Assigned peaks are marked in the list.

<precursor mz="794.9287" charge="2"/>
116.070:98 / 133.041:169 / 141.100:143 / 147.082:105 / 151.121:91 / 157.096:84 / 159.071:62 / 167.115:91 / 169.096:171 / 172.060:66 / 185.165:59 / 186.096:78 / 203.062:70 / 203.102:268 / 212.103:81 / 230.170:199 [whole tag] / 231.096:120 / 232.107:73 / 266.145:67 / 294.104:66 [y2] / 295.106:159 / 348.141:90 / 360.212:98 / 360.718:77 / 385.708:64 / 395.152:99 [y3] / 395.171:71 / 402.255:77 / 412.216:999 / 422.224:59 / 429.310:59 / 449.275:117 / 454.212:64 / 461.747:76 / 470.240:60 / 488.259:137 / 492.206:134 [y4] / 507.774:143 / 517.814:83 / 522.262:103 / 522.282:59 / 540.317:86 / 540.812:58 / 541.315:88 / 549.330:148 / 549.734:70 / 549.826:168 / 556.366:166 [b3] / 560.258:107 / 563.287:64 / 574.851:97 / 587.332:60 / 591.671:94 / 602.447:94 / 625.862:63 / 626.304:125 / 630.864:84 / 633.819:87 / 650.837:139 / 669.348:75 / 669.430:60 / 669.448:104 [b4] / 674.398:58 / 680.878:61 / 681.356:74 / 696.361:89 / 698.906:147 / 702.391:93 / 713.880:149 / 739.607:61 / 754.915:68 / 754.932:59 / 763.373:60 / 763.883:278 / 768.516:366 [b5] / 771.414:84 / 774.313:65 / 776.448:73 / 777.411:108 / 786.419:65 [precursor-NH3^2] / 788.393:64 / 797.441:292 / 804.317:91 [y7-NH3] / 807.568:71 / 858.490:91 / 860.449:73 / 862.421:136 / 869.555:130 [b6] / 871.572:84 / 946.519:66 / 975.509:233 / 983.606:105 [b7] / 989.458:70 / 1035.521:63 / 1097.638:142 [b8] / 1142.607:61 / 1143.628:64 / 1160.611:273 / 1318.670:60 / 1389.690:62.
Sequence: [TMT6plex]-VVQLVTNNPTM[Oxidation]Q
Confidence: 80%
Alternative assignments: something unlisted [20%]
Neutral mass: 1587.843 Da

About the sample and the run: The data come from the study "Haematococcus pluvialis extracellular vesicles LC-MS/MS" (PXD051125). EVs isolated from culture medium; proteins extracted with an exosome protein kit, reduced with DTT, alkylated with iodoacetamide, trypsin digested, C18 desalted, TMT labelled, HPLC fractionated, LC-MS/MS, MaxQuant. Proteolysis was carried out with trypsin.